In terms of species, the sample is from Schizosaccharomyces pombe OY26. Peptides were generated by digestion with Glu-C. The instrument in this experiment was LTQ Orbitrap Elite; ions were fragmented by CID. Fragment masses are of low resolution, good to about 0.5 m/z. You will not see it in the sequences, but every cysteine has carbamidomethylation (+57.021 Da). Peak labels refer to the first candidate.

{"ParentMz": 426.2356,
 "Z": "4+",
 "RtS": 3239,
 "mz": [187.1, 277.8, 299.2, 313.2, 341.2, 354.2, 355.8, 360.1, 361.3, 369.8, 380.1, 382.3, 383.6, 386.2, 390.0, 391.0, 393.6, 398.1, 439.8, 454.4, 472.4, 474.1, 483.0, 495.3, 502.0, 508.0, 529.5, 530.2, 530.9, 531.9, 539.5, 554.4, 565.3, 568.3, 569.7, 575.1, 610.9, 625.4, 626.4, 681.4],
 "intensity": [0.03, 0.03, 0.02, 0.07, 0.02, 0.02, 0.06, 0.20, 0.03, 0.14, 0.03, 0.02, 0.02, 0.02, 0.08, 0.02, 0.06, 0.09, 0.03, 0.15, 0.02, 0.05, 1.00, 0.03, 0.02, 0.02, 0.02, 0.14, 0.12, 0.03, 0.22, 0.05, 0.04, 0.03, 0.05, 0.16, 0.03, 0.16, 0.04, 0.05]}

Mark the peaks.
{"y5": 565.3, "y8(2+)": 454.4, "y9(2+)": 483.0, "y10(2+)": 539.5, "y10(3+)": 360.1, "y11(2+)": 575.1, "b4": 386.2, "b6": 554.4, "b7": 625.4, "b8(2+)": 369.8, "b9(2+) or y7(2+)": 398.1, "b7+i": 626.4}

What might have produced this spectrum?
GKEAPAAIGLTKMSAKE
Certainty: 0.99
Not ruled out: none

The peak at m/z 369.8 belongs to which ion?
m/z 369.8 is assigned as b8(2+), that is, the first 8 residues (GKEAPAAI), charge 2+.